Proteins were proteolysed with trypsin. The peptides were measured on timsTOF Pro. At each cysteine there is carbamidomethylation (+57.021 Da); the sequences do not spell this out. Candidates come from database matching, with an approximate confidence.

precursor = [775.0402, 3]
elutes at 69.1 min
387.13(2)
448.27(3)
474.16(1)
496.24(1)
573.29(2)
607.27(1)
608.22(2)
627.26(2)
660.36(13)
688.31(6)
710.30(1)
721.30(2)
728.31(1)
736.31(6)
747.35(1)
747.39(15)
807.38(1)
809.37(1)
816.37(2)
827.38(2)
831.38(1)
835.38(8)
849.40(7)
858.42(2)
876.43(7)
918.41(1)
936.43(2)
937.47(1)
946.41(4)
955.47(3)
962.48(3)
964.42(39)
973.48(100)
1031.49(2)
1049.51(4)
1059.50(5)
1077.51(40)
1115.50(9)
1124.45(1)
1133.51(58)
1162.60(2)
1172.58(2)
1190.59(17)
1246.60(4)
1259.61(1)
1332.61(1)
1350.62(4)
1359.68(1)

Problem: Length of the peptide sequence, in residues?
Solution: 20 residues long.

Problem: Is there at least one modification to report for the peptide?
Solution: No, there is none to report.

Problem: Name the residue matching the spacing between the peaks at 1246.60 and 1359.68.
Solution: With a residue mass of 113.08, leucine or isoleucine (L/I) matches the gap of 113.08.

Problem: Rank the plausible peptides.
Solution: DLKSEDFELICPESPDTTVK
How sure: firm
Next best: none close

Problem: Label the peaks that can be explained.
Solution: y4 = 448.27, y6 = 660.36, y7 = 747.39, y8 = 876.43, y9 = 973.48, y10 = 1133.51, y11 = 1246.60, y12 = 1359.68, b5 = 573.29, b6 = 688.31, b7 = 835.38, b8 = 964.42, b9 = 1077.51, b10 = 1190.59, b11 = 1350.62, y8-H2O = 858.42, y9-H2O = 955.47, y10-H2O = 1115.50, b8-H2O = 946.41, b9-H2O = 1059.50, b10-H2O = 1172.58, b11-H2O = 1332.61, a7 = 807.38, a8 = 936.43, a9 = 1049.51, a10 = 1162.60, CPE internal = 387.13, CPES internal = 474.16, PESPDT internal = 627.26

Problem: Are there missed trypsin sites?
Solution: Missed cleavages: 1; C-terminal to K3.

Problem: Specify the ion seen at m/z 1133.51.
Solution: m/z 1133.51 = y10; the last 10 residues (CPESPDTTVK), charge 1+.

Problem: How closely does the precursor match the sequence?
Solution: The theoretical value, m/z 775.0385, yields a relative error of +2.2 ppm.

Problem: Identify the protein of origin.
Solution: Serotransferrin (A0A8C1Y1W7, Cyprinus carpio), residues 549 to 568 (other genes whose proteins hold it: 29).